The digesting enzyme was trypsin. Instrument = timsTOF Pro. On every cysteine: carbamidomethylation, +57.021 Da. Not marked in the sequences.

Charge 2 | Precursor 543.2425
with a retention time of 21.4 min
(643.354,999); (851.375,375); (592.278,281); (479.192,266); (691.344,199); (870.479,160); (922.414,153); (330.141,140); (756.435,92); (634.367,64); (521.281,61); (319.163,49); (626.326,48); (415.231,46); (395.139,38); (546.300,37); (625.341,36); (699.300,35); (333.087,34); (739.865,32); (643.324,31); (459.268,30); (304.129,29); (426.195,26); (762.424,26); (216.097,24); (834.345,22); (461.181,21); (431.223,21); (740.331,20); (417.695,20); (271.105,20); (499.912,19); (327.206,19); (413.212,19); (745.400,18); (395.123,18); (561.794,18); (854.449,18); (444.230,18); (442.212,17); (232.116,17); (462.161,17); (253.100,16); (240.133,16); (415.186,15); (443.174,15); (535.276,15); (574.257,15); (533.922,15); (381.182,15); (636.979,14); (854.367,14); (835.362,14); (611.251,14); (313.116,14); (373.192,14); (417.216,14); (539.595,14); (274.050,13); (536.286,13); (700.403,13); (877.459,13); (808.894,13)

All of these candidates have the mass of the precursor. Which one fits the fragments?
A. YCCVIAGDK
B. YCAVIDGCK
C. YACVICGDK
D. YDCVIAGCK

C, which is YACVICGDK. Per candidate, the matched b and y ions number 2 for A, 5 for B, 8 for C and 1 for D.

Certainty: very high, 99%
Fragment matches: 319.163 is y(3) | 333.087 is int(CGD) | 373.192 is int(CVI) | 395.139 is b(3) | 426.195 is y(7)^2 | 444.230 is int(ACVI) | 461.181 is y(4)-H2O | 479.192 is y(4) | 592.278 is y(5) | 691.344 is y(6) | 834.345 is y(7)-NH3 | 851.375 is y(7) | 922.414 is y(8)